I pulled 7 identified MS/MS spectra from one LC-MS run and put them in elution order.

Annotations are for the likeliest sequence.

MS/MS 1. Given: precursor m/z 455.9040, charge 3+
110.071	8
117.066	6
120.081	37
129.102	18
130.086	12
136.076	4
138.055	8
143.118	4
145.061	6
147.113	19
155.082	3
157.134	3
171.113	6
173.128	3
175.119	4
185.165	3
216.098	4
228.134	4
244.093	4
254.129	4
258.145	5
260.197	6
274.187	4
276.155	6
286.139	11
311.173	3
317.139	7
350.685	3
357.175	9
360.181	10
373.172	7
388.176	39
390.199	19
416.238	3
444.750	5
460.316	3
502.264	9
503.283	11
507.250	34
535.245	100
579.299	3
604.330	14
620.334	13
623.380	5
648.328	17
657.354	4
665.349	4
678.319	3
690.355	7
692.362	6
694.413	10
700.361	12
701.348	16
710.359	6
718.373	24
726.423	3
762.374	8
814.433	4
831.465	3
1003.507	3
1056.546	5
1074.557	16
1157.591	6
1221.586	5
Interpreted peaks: y1 +K (147.113), y2 +E (276.155), y3 +N (390.199), y4 +L (503.283), y5 +T (604.330), y6 +N (718.373), y7 +I (831.465), b2 +RC[Carbamidomethyl] (317.139), b3 +A (388.176), b4 +F (535.245), b5 +I (648.328), b6 +N (762.374), y1-H2O (129.102), y1-NH3 (130.086), y2-H2O (258.145), y3-NH3 (373.172), y6-H2O (700.361), y6-NH3 (701.348), y6-H2O++ (350.685), y7-NH3 (814.433), a3 (360.181), a4 (507.250), a5 (620.334), internal NT (216.098), internal IN (228.134), internal NE (244.093), internal LNE (357.175), immonium F (120.081)
Best candidate: RC[Carbamidomethyl]AFINTLNEK [99%]

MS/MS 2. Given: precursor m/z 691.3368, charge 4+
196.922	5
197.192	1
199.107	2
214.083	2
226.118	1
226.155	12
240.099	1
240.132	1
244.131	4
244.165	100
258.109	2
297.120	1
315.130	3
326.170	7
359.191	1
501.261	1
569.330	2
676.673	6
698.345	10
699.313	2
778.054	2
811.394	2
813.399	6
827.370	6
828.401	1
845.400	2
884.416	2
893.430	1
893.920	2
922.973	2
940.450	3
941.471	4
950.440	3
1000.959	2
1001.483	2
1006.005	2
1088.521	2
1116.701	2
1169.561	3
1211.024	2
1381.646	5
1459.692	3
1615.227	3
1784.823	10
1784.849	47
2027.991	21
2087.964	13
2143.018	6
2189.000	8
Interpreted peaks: y2 +PK (244.165), y3 +D (359.191), y5 +PL (569.330), y7 +DE (813.399), y18 (2027.991), y18+++ (676.673), y19 +D (2143.018), y22+++ +TST (811.394), b3 +VGS (244.131), y2-H2O (226.155), y12-NH3++ (698.345), y18-NH3++ (1006.005), b3-H2O (226.118), internal PLD (326.170)
Best candidate: VGSSTSTDPSTSKDTQIEKDEPLDPK [90%]

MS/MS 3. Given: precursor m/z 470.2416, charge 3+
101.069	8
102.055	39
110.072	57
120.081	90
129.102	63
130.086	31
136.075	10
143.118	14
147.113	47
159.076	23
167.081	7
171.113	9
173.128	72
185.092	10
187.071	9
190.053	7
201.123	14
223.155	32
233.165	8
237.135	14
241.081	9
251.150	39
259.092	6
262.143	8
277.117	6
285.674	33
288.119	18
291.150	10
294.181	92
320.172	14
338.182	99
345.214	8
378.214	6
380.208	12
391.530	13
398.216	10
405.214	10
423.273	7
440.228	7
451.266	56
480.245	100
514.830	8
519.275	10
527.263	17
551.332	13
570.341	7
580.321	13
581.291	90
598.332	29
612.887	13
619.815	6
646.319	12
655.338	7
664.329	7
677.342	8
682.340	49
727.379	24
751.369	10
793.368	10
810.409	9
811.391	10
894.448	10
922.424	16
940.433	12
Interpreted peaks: y1 +K (147.113), y5 (682.340), y6++ +I (398.216), b6 (727.379), b9++ +YRD (581.291), y1-H2O (129.102), y1-NH3 (130.086), y5-H2O (664.329), immonium Y (136.075)
Best candidate: DRDQVIYRDTK [85%]; alternatively something else [15%]

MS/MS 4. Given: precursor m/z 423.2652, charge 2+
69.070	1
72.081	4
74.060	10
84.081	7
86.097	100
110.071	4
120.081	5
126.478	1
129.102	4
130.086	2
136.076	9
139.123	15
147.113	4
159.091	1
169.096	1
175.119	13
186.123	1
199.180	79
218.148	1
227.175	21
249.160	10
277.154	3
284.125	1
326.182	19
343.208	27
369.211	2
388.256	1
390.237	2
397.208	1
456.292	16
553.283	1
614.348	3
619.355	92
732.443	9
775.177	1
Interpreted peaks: y1 +R (175.119), y3 +PA (343.208), y4 +L (456.292), y5 +Y (619.355), y6 +I (732.443), b2 +II (227.175), b3 +Y (390.237), y3-NH3 (326.182), a2 (199.180), internal PA (169.096), internal IY-CO (249.160), internal IY (277.154), immonium L/I (86.097), immonium Y (136.076)
Best candidate: IIYLPAR [99%]

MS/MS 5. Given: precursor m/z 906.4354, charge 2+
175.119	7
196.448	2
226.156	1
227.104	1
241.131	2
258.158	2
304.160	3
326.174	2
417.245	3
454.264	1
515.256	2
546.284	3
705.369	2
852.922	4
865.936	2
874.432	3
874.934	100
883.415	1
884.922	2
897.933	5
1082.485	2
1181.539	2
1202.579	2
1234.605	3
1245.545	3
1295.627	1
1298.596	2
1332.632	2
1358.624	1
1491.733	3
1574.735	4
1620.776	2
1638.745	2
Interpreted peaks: y1 +R (175.119), y2 +E (304.160), y3 +L (417.245), y4 +E (546.284), b2 +TR (258.158), b4 +QE (515.256), b2-NH3 (241.131), b11-CH4SO (1202.579), precursor-CH4SO++ (874.432)
Best candidate: TRQEAFGM[Oxidation]SIEELER [90%]

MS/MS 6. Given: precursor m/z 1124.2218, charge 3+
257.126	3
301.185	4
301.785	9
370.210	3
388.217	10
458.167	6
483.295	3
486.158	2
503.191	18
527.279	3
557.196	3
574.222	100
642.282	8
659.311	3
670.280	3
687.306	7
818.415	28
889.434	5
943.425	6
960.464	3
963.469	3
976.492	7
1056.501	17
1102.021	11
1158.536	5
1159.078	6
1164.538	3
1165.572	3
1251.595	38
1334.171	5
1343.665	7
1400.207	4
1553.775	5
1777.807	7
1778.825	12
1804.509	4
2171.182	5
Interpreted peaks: y3 +GPK (301.185), y4 +S (388.217), y7 +PFW (818.415), y9 +GT (976.492), y12 +SST (1251.595), y17++ (889.434), b4 (503.191), b5 +A (574.222), b6 +I (687.306), b8 +QQ (943.425), b9 +L (1056.501), y4-H2O (370.210), b4-NH3 (486.158), b5-NH3 (557.196), b6-NH3 (670.280), a6 (659.311), internal PKDSV (527.279)
Best candidate: [Gln->pyro-Glu]-QYNNAIQQLLYNFPKDSVSSTGTPFWSGPK [90%]

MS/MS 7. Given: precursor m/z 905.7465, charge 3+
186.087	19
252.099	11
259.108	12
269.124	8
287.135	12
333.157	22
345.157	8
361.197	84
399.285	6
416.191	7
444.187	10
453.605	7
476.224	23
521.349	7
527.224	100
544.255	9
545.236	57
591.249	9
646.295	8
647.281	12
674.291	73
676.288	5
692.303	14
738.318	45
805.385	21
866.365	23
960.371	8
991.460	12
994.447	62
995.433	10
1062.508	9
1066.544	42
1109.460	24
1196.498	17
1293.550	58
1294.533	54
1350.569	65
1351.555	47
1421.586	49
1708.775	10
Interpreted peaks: y2 +WR (361.197), y3 +D (476.224), y4 +D (591.249), y5 +F (738.318), y6 +Q (866.365), y8 +GA (994.447), y9 +D (1109.460), y10 +S (1196.498), y11 +P (1293.550), y11++ (647.281), y12 +G (1350.569), y13 +A (1421.586), b3 +QFG (333.157), y18-NH3++ (995.433), b2-NH3 (259.108), b4-NH3 (444.187), b5-H2O (544.255), b5-NH3 (545.236), b6-NH3 (692.303), b7-NH3 (805.385), b8-NH3 (991.460), b9-NH3 (1062.508), internal GQ (186.087), internal GQT-H2O (269.124), internal GQT (287.135), internal WAS (345.157)
Best candidate: QFGQTFIWASQAGPSDGAQFDDWR [99%]

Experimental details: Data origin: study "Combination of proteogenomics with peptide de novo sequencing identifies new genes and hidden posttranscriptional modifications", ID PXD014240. Source species: Sordaria macrospora. The sample: strain: R19027 (wild type); genotype: wild type; genome: PRJNA391581; material: mycelium; time: 7 days; medium: BMM liquid medium; method: trypsin digestion, pH 8. The digestion used trypsin.